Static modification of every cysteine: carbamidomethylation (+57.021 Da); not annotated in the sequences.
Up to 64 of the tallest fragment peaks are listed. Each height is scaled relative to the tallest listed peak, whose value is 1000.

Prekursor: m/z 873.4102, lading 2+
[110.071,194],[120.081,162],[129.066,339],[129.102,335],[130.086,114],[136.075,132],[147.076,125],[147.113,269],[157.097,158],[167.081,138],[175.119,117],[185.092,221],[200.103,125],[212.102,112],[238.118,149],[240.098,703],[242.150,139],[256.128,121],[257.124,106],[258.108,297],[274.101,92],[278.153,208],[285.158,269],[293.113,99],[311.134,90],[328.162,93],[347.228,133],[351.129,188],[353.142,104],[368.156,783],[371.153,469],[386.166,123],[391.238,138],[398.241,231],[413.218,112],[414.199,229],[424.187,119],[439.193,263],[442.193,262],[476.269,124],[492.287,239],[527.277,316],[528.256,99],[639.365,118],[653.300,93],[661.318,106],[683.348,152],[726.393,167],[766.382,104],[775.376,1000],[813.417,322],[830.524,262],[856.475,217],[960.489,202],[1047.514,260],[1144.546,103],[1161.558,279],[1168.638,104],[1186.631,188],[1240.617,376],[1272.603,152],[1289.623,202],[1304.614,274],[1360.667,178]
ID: EQQAQNSFSSFTLMK (prob. 0.99)
Modifications: none
Calculated mass: 1744.8090 Da
Precursor error: -1.8 ppm
Cleavages seen: 13 of 14
Protein match: N-acetyl-D-glucosamine kinase (Nagk, Q9QZ08)
Location: 292-306
Organism: Mus musculus
Neutral mass: 1744.806 Da
Order not fixed by the main ion series: E1-Q2
Fragment matches:
120.081 → imm(F)
129.102 → y1-H2O
130.086 → y1-NH3
147.113 → y1
240.098 → b2-H2O
258.108 → b2
278.153 → y2
328.162 → internal QQA
368.156 → b3-H2O
386.166 → b3
391.238 → y3
439.193 → b4-H2O
492.287 → y4
639.365 → y5
726.393 → y6
813.417 → y7
960.489 → y8
1047.514 → y9
1144.546 → y10-NH3
1161.558 → y10
1272.603 → y11-NH3
1289.623 → y11
1360.667 → y12

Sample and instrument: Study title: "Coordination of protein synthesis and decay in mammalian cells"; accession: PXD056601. Species: Mus musculus. The study asks how changes in global protein synthesis rates alter protein degradation and dilution rates in mammalian cells. It combines live-cell imaging and modelling with label-free proteomics of mouse fibroblasts (NIH/3T3) and mouse embryonic stem cells (CGR8) treated with cycloheximide or DMSO vehicle. Digestion of the proteins employed trypsin. Run on Orbitrap Exploris 480, fragmented with HCD.